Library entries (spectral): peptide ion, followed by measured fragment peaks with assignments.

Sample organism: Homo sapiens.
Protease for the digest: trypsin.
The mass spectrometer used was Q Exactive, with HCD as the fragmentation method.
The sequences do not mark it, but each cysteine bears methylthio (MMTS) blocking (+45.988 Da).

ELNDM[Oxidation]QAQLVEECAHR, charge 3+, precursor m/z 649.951
(136.08, 310), (143.12, 372),
(147.11, 245), (159.11, 442),
(171.11, 248), (175.12, 383) [y1+],
(185.13, 124), (187.11, 160),
(197.13, 364), (199.18, 541),
(200.10, 138), (201.12, 152),
(215.14, 771) [a2+], (225.12, 170) [b2-H2O+],
(226.12, 110), (227.18, 375),
(230.08, 112), (243.13, 148) [b2+],
(300.16, 209), (310.18, 195),
(312.18, 118) [y2+], (316.15, 129),
(318.18, 135), (339.17, 157) [b3-H2O+],
(355.07, 113), (359.03, 468),
(386.65, 122) [y6-H2O++], (429.09, 214),
(454.19, 114) [b4-H2O+], (480.26, 182),
(496.25, 127), (502.23, 120),
(520.24, 268), (528.79, 500),
(532.21, 237) [y4+], (580.28, 313),
(603.30, 114), (605.32, 106),
(633.33, 169), (640.38, 272),
(661.25, 356) [y5+], (678.83, 114),
(679.34, 260), (711.34, 223),
(717.32, 133), (735.88, 166),
(767.88, 244), (772.29, 101) [y6-H2O+],
(790.30, 1000) [y6+], (793.41, 177),
(800.32, 142) [b7-H2O+], (824.43, 137),
(853.36, 119) [y14++], (856.94, 111),
(880.44, 108), (888.94, 125),
(889.35, 461) [y7+], (908.42, 198),
(959.52, 121), (1000.45, 148),
(1002.45, 379) [y8+], (1056.57, 148),
(1071.48, 396), (1130.51, 202) [y9+]
How sure: secure

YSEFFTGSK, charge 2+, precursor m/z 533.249
(74.06, 75) [Imm-T], (84.05, 62) [Imm-E-H2O],
(84.08, 109) [Imm-K-NH3], (86.10, 627),
(87.06, 64), (88.04, 34),
(101.07, 41), (102.06, 87) [Imm-E],
(110.07, 59), (120.08, 356) [Imm-F],
(129.10, 170) [y1-H2O+], (130.09, 70) [y1-NH3+],
(131.08, 143) [int TG-CO], (136.08, 1000) [Imm-Y],
(141.10, 91), (143.08, 42),
(146.06, 36), (147.11, 161) [y1+],
(157.10, 41), (159.08, 193) [int TG],
(167.06, 71), (169.10, 85),
(173.13, 39), (175.12, 63),
(178.09, 65), (183.15, 171),
(199.18, 61), (201.12, 47),
(211.14, 94), (217.08, 53) [int SE],
(221.09, 37), (223.11, 243) [a2+],
(225.04, 110), (228.14, 36),
(233.09, 73) [b2-H2O+], (233.13, 68),
(233.17, 44), (234.14, 63) [y2+],
(239.09, 209), (246.11, 35) [int TGS],
(251.10, 96) [b2+], (256.17, 94),
(291.17, 78) [y3+], (299.06, 74),
(343.19, 85), (362.13, 36) [b3-H2O+],
(392.21, 112) [y4+], (409.72, 141),
(427.23, 37), (539.28, 84) [y5+],
(554.33, 39), (574.32, 51),
(611.35, 53), (685.36, 86),
(686.35, 157) [y6+], (693.31, 34),
(698.38, 111), (721.39, 45),
(803.42, 44), (811.47, 44),
(815.39, 161) [y7+], (818.44, 63),
(853.45, 118), (902.43, 197) [y8+]
How sure: secure

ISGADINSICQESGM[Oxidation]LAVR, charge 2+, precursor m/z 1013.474
(147.11, 54), (157.08, 150),
(158.96, 59), (173.13, 140) [a2+],
(175.12, 361) [y1+], (201.12, 216) [b2+],
(229.12, 61) [int DI], (240.13, 117) [b3-H2O+],
(244.09, 58) [int GAD], (258.15, 58) [b3+],
(259.17, 125), (274.19, 226) [y2+],
(297.16, 47), (301.19, 56) [a4+],
(313.11, 58), (321.13, 550),
(329.18, 152) [b4+], (331.12, 468) [int SGAD],
(345.23, 193) [y3+], (398.20, 160),
(416.21, 216) [a5+], (420.23, 174),
(426.20, 298) [b5-H2O+], (444.21, 689) [b5+],
(458.31, 150) [y4+], (511.29, 52),
(512.27, 61), (513.28, 48),
(529.30, 143) [a6+], (539.28, 65) [b6-H2O+],
(544.28, 175), (544.36, 210),
(544.45, 64), (557.30, 209) [b6+],
(558.25, 111), (598.37, 63) [y6-CH4SO+],
(626.32, 127), (662.36, 151) [y6+],
(671.34, 181) [b7+], (685.40, 141) [y7-CH4SO+],
(740.36, 134) [b8-H2O+], (749.40, 355) [y7+],
(758.37, 158) [b8+], (814.44, 70) [y8-CH4SO+],
(878.44, 240) [y8+], (942.50, 62) [y9-CH4SO+],
(974.44, 47), (992.46, 46),
(1006.50, 233) [y9+], (1091.50, 435) [y10-CH4SO+],
(1155.50, 1000) [y10+], (1204.59, 191) [y11-CH4SO+],
(1268.60, 267), (1291.63, 177),
(1355.61, 367) [y12+], (1405.67, 378) [y13-CH4SO+],
(1452.66, 50), (1469.65, 562) [y13+],
(1519.74, 46), (1582.76, 151),
(1583.72, 120), (1634.78, 51),
(1697.77, 48) [y15+], (1698.78, 71) [y15+ M+1]
How sure: secure

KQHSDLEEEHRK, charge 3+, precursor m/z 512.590
(110.07, 195) [Imm-H], (111.04, 36),
(122.08, 341), (129.05, 151),
(129.10, 503) [y1-H2O+], (130.09, 30) [y1-NH3+],
(147.07, 301), (147.11, 32) [y1+],
(158.96, 42), (175.12, 27),
(217.11, 89), (220.64, 37) [y3++],
(222.12, 27), (239.15, 103) [b2-H2O+],
(240.13, 36) [b2-NH3+], (252.11, 28),
(257.16, 64) [b2+], (274.19, 113),
(276.16, 40) [y4-H2O++], (298.64, 36) [b5++],
(298.92, 372), (340.68, 86) [y5-H2O++],
(341.19, 25), (349.68, 87) [y5++],
(358.89, 108), (374.90, 26),
(376.90, 1000), (380.87, 106),
(394.22, 30) [b3+], (419.71, 104) [b7++],
(427.21, 35) [y10+++], (438.84, 38),
(440.27, 139) [y3+], (447.35, 25),
(451.16, 25), (452.89, 24),
(463.89, 26), (464.22, 119),
(469.90, 32), (470.23, 41),
(470.75, 135) [y7++], (500.91, 100),
(501.25, 111), (505.28, 87),
(506.59, 129) [p-H2O+++], (506.92, 239) [p-NH3+++],
(561.21, 24), (569.31, 89) [y4+],
(571.78, 136) [y9++], (576.25, 31),
(579.25, 24) [b5-NH3+], (596.28, 89) [b5+],
(631.30, 109) [y10-H2O++], (631.80, 133) [y10-H2O++ M+1],
(640.30, 420) [y10++], (686.82, 34) [b11-NH3++],
(695.33, 139) [b11++], (695.82, 214) [y11-NH3++],
(698.36, 177) [y5+], (704.33, 160) [y11++],
(753.40, 35), (827.40, 88) [y6+],
(838.41, 31) [b7+], (1142.54, 68) [y9+]
How sure: secure

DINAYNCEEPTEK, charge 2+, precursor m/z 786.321
(110.07, 38), (120.08, 39),
(129.10, 186) [y1-H2O+], (130.09, 70) [y1-NH3+],
(136.08, 213) [Imm-Y], (141.07, 40),
(141.10, 37), (147.11, 148) [y1+],
(157.08, 99), (158.09, 231) [int NA-CO],
(175.12, 46), (186.09, 234) [int NA],
(187.07, 64), (200.14, 38) [int IN-CO],
(201.12, 1000) [a2+], (216.10, 56),
(228.13, 77) [int IN], (229.12, 380) [b2+],
(248.16, 37), (256.13, 37),
(258.14, 102) [y2-H2O+], (276.16, 75) [y2+],
(278.11, 38) [int YN], (301.11, 150),
(310.14, 74) [int EPT-H2O], (325.15, 63) [b3-H2O+],
(327.17, 102), (328.15, 60) [int EPT],
(332.12, 45), (341.22, 42),
(343.16, 570) [b3+], (349.15, 92) [int NAY],
(355.16, 54), (369.18, 40),
(377.20, 65) [y3+], (382.17, 46),
(386.20, 107) [a4+], (414.20, 386) [b4+],
(456.24, 113) [y4-H2O+], (468.24, 30),
(474.26, 711) [y4+], (495.29, 62),
(532.24, 57), (543.73, 50),
(585.29, 89) [y5-H2O+], (603.30, 124) [y5+],
(624.33, 41), (721.39, 54),
(732.34, 90) [y6+], (737.40, 188),
(754.85, 71), (755.36, 80),
(764.37, 44), (877.37, 42),
(881.34, 248) [y7+], (978.35, 81) [y8-NH3+],
(994.52, 60), (995.37, 432) [y8+],
(1058.52, 113), (1157.59, 54),
(1158.44, 396) [y9+], (1229.47, 120) [y10+],
(1326.51, 38) [y11-NH3+], (1343.53, 101) [y11+]
How sure: secure